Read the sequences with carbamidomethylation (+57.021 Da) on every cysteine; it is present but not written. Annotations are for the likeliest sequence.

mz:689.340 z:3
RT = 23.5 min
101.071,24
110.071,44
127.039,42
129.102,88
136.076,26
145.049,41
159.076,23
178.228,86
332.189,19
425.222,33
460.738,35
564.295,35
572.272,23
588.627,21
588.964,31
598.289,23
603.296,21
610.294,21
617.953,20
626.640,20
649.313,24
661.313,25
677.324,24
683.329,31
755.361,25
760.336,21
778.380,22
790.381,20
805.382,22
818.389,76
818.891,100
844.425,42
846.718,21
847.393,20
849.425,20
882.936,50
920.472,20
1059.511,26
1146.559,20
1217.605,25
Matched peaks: 844.425 is y7+, 1059.511 is y9+ +SQ, 1146.559 is y10+ +S, 1217.605 is y11+ +A, 564.295 is b5+, 332.189 is b6++ +V, 849.425 is b8+ +AD, 425.222 is b8++, 920.472 is b9+ +A, 460.738 is b9++, 603.296 is b12-NH3++, 683.329 is parent-H2O+++, 101.071 is imm. Q, 110.071 is imm. H
Possible sequences:
1) AQARHVADASSQQQQRDLG	0.90
Modifications: none
Explained intensity: 30%
Bonds covered: 6 of 18
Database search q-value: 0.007
Source protein: Seed maturation protein (LOC123410380, A0A8I6YNS5)
Position in protein: 48-66
Taxon: Hordeum vulgare
Measured neutral mass: 2064.998 Da

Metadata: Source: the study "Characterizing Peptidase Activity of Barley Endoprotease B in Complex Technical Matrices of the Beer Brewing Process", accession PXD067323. Species in the dataset: Hordeum vulgare subsp. vulgare and Komagataella phaffii. The peptides were analyzed without enzymatic digestion. Acquisition details: instrument Orbitrap Fusion Lumos, fragmentation HCD.